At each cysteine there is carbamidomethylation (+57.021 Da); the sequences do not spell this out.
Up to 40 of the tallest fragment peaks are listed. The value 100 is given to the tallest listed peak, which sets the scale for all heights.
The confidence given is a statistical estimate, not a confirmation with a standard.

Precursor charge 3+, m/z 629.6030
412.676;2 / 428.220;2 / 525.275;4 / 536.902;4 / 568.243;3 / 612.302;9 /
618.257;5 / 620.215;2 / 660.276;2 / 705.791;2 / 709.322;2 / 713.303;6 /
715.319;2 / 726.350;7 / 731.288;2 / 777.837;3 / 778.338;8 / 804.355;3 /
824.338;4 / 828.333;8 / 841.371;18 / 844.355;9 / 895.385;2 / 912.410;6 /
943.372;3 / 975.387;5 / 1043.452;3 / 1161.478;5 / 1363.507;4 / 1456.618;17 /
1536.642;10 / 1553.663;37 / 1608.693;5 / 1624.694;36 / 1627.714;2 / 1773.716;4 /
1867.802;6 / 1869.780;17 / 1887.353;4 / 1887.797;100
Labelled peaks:
  412.676 y8-NH3++
  428.220 y4
  525.275 y5
  568.243 b5
  612.302 y6
  660.276 y12++
  709.322 y7-NH3
  713.303 internal PHFEMA
  715.319 b6
  726.350 y7
  804.355 y15-NH3++
  824.338 y8-NH3
  841.371 y8
  844.355 b7
  895.385 y9-NH3
  912.410 y9
  975.387 b8
  1043.452 y10
  1161.478 b10
  1456.618 y13
  1536.642 y14-NH3
  1553.663 y14
  1624.694 y15
Rank 1: DFAPHFEMADNSPSHGK
Match confidence: near certain, 99%
Other candidates: nothing close
Modified residues: none | Precursor mass error: -9.6 ppm | Explained intensity: 52% | Cleavages seen: 12 of 16 | Organism: Periconia digitata | Residues whose order the peaks leave open: D1-F2, S14-K17

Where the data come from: Material from Periconia digitata was analysed. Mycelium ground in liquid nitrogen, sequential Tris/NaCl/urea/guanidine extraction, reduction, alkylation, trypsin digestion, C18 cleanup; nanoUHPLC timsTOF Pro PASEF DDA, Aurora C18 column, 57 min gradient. Digested with trypsin. Spectrometer: timsTOF Pro.